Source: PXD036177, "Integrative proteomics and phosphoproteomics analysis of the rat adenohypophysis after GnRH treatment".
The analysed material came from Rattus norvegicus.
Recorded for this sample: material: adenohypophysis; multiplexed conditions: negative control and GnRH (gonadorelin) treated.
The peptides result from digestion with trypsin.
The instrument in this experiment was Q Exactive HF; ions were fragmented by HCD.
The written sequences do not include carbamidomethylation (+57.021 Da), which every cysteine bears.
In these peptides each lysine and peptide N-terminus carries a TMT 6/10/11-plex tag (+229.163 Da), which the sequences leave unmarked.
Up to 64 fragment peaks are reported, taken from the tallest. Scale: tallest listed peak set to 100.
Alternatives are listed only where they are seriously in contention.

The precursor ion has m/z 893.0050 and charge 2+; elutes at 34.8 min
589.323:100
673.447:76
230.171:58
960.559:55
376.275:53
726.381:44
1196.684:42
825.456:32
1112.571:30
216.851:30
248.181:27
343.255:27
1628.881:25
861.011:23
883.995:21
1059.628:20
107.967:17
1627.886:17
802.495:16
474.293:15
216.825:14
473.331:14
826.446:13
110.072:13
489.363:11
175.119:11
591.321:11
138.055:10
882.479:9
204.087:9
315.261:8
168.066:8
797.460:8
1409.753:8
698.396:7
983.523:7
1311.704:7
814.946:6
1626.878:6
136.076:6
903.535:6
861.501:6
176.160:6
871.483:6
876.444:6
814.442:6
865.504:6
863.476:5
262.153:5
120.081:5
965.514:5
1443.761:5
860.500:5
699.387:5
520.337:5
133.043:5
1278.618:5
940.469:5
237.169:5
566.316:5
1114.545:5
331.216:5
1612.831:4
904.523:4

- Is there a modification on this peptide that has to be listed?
  None to report.

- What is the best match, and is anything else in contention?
  LMDHVGTEPSIK
P(correct): 0.99

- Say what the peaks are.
  376.275: y1
489.363: y2
673.447: y4
802.495: y5
903.535: y6
960.559: y7
1059.628: y8
1196.684: y9
1311.704: y10
343.255: b1
474.293: b2
589.323: b3
726.381: b4
825.456: b5
882.479: b6
983.523: b7
1112.571: b8
1409.753: b11
965.514: b7-H2O
1278.618: b10-H2O
315.261: a1
797.460: a5
883.995: p-H2O^2+
110.072: Imm-H
230.171: whole tag

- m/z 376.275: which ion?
  m/z 376.275 = y1; the last residue (K), charge 1+.